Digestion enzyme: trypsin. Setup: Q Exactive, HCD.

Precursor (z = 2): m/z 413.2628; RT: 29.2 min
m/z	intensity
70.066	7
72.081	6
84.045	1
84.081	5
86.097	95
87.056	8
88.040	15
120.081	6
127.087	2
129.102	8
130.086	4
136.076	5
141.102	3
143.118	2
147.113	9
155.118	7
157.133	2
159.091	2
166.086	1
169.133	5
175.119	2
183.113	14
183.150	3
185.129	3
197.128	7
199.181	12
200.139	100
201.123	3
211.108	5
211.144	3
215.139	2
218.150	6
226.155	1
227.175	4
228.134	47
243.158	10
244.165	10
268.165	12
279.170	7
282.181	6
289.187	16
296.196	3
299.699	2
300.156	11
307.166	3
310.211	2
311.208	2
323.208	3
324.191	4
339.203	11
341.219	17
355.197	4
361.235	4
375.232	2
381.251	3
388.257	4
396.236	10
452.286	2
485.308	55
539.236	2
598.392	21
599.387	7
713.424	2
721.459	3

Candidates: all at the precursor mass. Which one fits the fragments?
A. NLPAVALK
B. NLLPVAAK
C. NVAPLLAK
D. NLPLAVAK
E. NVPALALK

B, i.e. NLLPVAAK.

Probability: 99%
Marked peaks: 147.113 y_1; 218.150 y_2; 289.187 y_3; 388.257 y_4; 485.308 y_5; 243.158 y_5^2+; 598.392 y_6; 299.699 y_6^2+; 228.134 b_2; 341.219 b_3; 129.102 y_1-H2O; 130.086 y_1-NH3; 201.123 y_2-NH3; 211.108 b_2-NH3; 323.208 b_3-H2O; 324.191 b_3-NH3; 87.056 a_1; 200.139 a_2; 169.133 int(PV-CO); 183.150 int(LP-CO); 197.128 int(PV); 199.181 int(LL-CO); 211.144 int(LP); 227.175 int(LL); 268.165 int(PVA); 310.211 int(LPV); 339.203 int(PVAA); 381.251 int(LPVA); 70.066 immonium P; 72.081 immonium V; 84.081 immonium K-NH3; 86.097 immonium L/I